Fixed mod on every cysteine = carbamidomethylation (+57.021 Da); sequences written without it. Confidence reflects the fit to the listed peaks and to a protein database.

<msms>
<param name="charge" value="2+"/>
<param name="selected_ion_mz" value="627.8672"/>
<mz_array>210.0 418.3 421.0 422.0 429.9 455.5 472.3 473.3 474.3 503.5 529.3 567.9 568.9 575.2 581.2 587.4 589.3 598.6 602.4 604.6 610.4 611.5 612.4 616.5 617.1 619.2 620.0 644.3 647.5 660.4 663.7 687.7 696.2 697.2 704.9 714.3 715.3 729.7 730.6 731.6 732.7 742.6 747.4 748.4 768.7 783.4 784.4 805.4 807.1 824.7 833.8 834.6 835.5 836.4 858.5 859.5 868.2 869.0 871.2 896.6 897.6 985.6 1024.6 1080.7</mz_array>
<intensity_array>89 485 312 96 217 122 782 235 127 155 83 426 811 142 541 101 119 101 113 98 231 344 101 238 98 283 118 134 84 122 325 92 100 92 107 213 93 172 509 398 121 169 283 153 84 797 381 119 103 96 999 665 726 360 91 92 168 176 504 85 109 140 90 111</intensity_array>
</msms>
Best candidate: IRQQAADLIAR (confidence 98%)
Formula: C53H95N19O16
Protein match: Uncharacterized protein (CHLRE_12g494100v5, A0A2K3D1T9)
Position in protein: 949-959
Protein's organism: Chlamydomonas reinhardtii
Measured neutral mass: 1253.720 Da
Fragment assignments:
mz,ion
472.3,y4
473.3,y4 M+1
587.4,y5
619.2,p-H2O²⁺
783.4,b7
784.4,b7 M+1
896.6,b8
985.6,y9
1080.7,b10

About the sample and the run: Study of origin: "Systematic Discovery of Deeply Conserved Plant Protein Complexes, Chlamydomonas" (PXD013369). The sample originates from Chlamydomonas reinhardtii. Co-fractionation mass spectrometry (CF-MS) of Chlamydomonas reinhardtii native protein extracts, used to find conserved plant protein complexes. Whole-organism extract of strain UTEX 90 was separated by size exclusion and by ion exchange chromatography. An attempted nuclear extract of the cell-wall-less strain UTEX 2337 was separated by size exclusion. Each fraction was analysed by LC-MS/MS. Recorded for this sample: run type: fraction series; strain: UTEX 2337 (cell wall-less); material: whole cells; extract: nuclear extract (CelLytic PN kit); method: size exclusion fractionation (BioSep-SEC-s4000), Orbitrap Fusion; fraction: 27. Proteolysis was carried out with trypsin. Expect fragment mass errors of up to 0.5 m/z.